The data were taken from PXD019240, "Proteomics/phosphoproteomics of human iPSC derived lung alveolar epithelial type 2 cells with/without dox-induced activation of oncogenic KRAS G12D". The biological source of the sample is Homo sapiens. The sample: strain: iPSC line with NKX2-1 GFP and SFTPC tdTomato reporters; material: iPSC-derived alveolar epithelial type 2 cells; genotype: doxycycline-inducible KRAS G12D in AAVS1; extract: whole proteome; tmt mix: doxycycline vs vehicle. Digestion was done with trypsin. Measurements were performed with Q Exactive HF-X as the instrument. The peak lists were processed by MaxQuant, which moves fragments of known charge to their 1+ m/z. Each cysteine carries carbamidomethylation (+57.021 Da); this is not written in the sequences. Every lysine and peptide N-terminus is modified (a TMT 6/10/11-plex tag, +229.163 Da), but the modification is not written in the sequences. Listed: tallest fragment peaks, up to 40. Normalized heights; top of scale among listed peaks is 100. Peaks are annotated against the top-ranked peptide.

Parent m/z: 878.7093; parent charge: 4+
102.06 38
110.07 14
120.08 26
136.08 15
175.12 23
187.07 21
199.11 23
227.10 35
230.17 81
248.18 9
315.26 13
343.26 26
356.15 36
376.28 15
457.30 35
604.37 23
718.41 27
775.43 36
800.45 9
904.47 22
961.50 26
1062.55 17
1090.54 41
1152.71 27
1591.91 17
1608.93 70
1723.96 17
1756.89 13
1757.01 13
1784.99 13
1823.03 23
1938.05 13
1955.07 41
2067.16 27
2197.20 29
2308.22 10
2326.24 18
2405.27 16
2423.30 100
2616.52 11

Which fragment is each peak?
175.12 y1, 1152.71 y8, 1608.93 y11, 1723.96 y12, 1823.03 y13, 2067.16 y15, 343.26 b1, 457.30 b2, 604.37 b3, 718.41 b4, 775.43 b5, 904.47 b6, 961.50 b7, 1090.54 b8, 1591.91 y11-NH3, 2308.22 y17-NH3, 2405.27 y18-NH3, 315.26 a1, 1062.55 a8, 187.07 int(GE), 199.11 int(EP-CO), 227.10 int(EP), 356.15 int(EPE), 102.06 imm(E), 120.08 imm(F), 230.17 tag ion

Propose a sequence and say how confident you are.
1. LNFNGEGEPEELMVDNWRPAQPLKNR | 99%

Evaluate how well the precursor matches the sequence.
With a calculated m/z of 878.7094, the error comes to -0.1 ppm.